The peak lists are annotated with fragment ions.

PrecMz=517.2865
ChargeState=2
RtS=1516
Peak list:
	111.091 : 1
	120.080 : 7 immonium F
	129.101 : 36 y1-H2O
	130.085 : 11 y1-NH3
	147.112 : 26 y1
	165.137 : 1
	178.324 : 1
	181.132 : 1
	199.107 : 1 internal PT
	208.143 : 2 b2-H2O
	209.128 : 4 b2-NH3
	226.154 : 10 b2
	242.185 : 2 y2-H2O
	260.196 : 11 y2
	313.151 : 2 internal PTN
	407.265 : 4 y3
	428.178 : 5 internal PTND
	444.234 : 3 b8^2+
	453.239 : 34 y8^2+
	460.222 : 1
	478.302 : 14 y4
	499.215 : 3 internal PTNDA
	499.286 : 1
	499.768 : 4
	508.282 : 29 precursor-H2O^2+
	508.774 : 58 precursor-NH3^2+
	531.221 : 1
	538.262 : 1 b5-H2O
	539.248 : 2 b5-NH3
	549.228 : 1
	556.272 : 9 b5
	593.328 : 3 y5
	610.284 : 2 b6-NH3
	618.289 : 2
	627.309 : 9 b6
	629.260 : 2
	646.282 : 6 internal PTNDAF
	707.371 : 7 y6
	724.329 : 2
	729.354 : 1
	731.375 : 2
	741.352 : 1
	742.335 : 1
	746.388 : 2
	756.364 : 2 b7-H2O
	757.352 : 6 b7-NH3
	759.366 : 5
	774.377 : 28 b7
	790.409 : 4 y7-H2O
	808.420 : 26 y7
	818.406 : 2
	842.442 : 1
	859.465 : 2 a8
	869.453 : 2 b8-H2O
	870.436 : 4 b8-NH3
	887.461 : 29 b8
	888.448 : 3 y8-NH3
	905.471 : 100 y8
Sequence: KPTNDAFLK
Posterior probability: 99%
Alternatives: none close
Chemical formula: C47H76N12O14 | Precursor error: -1.9 ppm | Matched intensity: 94% | Cleavages seen: 8 of 8 | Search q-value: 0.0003

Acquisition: The study covers Yarrowia lipolytica and Rhodotorula toruloides. Sample details: strain: IFO0880; material: cells; method: label-free data-dependent acquisition, Orbitrap Fusion Lumos. The peptides result from digestion with trypsin. Fragmented by HCD.